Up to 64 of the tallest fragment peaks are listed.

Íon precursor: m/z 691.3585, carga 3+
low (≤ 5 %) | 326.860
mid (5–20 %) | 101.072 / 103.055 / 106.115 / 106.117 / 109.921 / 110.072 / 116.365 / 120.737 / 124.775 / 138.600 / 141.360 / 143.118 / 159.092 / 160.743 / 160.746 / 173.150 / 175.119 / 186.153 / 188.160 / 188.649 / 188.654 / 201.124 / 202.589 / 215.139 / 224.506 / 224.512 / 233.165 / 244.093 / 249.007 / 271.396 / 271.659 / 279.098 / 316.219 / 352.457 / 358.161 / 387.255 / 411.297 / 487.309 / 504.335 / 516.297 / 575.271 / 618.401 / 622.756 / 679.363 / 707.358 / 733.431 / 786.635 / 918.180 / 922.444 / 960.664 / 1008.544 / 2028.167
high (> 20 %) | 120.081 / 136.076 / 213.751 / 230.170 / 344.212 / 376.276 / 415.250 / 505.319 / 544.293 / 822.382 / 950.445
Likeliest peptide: (+229.16)-NAEYDQFLEDIQ(+0.98)K(+229.16)
Certainty: very high
Formula: C87[13C]8H144N18[15N]2O31
Precursor mass error: +1.0 ppm
Intensity explained: 66%
Bonds covered: 10 of 12
From protein: Cofilin/actin-depolymerizing factor homolog (tsr, P45594)
Organism: Drosophila melanogaster
Observed mass: 2071.054 Da
Order taken from the database: F7-E9
Marked peaks:
  101.072 imm. Q
  120.081 imm. F
  136.076 imm. Y
  230.170 cleaved tag
  244.093 internal DQ
  279.098 internal YD
  316.219 a1
  344.212 b1
  358.161 internal LED
  376.276 y1
  387.255 a2
  415.250 b2
  487.309 y2-H2O
  505.319 y2
  516.297 a3
  544.293 b3
  618.401 y3
  679.363 a4
  707.358 b4
  733.431 y4
  822.382 b5
  922.444 a6
  950.445 b6

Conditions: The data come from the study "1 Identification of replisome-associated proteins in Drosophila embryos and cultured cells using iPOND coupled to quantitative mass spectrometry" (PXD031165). The sample originates from Drosophila melanogaster. Conditions of this sample: material: whole embryos; time: 3-5 h after egg laying (post-MZT); extract: iPOND streptavidin pull-down of EdU-labelled nascent chromatin; multiplexed conditions: EdU pulse and thymidine chase replicates. Peptides were produced with trypsin as the protease. For these spectra the fragmentation method was HCD.